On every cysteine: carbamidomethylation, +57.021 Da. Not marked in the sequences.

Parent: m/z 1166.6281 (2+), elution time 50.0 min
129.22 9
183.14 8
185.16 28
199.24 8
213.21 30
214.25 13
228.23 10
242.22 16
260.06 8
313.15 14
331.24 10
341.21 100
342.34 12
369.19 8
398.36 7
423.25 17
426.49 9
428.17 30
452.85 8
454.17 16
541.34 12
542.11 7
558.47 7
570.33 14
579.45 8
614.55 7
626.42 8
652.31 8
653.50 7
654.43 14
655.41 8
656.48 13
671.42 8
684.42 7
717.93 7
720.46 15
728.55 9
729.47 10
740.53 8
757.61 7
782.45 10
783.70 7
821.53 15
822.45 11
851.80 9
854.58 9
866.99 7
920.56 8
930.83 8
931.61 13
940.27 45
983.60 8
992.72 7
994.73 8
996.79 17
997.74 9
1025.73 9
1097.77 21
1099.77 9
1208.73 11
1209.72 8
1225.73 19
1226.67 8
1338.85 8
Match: LVQLPSQDLIQNENGLFYLK [0.99]
Modifications: none
Precursor error: -2.5 ppm
Explained intensity: 44%
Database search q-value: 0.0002
Peak annotations:
- b3, 341.21
- y16²⁺, 940.27
- b2, 213.21
- a2, 185.16
- y10, 1225.73
- y17²⁺, 996.79
- y3, 423.25
- b4, 454.17
- y2-H2O, 242.22
- y4, 570.33
- a3, 313.15
- y7, 854.58
- y2, 260.06
- y8, 983.60
- y10 M+1, 1226.67
- y6, 740.53
- y11, 1338.85

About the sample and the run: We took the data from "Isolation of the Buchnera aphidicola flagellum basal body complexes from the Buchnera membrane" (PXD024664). The sample derives from Buchnera aphidicola str. APS (Acyrthosiphon pisum). Experimental condition: strain: APS (symbiont of Acyrthosiphon pisum); material: Buchnera cells isolated from pea aphids; host: Acyrthosiphon pisum line LSR1, 4th instar. Digestion enzyme: trypsin. What were the spectra measured on? Orbitrap Fusion. Fragment tolerance: 0.5 m/z.